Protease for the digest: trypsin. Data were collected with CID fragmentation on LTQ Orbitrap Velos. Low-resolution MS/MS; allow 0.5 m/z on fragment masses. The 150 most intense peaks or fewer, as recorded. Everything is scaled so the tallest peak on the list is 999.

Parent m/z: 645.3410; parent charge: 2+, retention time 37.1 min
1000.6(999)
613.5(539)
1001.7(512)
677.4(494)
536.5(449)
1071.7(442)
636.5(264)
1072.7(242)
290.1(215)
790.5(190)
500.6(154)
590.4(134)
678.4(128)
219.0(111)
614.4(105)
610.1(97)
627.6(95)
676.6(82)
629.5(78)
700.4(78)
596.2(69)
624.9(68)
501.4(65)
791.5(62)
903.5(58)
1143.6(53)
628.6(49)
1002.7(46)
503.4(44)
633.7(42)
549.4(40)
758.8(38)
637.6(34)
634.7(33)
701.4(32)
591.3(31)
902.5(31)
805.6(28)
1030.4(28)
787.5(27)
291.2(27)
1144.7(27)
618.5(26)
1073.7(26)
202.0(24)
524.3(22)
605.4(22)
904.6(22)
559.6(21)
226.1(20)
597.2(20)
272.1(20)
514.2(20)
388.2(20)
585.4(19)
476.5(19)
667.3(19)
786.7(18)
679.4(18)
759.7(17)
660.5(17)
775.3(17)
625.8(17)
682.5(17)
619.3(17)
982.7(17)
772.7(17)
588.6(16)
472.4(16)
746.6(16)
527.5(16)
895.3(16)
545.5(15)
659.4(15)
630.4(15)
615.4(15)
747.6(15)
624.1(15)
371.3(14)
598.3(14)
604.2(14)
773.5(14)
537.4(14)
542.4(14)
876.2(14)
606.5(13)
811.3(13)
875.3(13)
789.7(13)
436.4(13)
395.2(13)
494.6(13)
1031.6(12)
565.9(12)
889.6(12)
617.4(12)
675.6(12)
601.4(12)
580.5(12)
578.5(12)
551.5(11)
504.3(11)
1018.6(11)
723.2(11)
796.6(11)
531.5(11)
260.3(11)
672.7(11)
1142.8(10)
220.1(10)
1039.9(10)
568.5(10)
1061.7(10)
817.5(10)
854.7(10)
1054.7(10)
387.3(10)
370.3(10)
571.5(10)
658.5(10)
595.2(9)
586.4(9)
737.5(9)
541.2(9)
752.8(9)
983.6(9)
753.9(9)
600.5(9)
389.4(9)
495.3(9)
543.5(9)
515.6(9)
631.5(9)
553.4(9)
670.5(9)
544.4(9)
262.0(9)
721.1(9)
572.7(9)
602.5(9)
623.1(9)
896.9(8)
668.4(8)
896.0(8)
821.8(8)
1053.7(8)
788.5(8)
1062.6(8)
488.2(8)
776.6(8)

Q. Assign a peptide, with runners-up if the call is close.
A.
  AM[Oxidation]APLLSSDQLK (almost certain)

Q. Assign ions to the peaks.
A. y9 at 1000.6 | b6 at 613.5 | y9 isotope at 1001.7 | y6 at 677.4 | y10(2+) at 536.5 | y10 at 1071.7 | p-H2O(2+) at 636.5 | y10 isotope at 1072.7 | b3 at 290.1 | y7 at 790.5 | y5 at 590.4 | y6 isotope at 678.4 | b2 at 219.0 | b6 isotope at 614.4 | y11(2+) at 610.1 | b7 at 700.4 | y7 isotope at 791.5 | y8 at 903.5 | b11 at 1143.6 | y4 at 503.4 | b7 isotope at 701.4 | y5 isotope at 591.3 | b9 at 902.5 | b10 at 1030.4 | b8 at 787.5 | b11 isotope at 1144.7 | y8 isotope at 904.6 | b3-H2O at 272.1 | b10 isotope at 1031.6 | y4 isotope at 504.3 | b8 isotope at 788.5

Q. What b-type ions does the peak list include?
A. b2, b3, b6, b7, b8, b9, b10 and b11.

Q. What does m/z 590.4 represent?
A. What appears at m/z 590.4 is y5, namely the last 5 residues (SDQLK), charge 1+.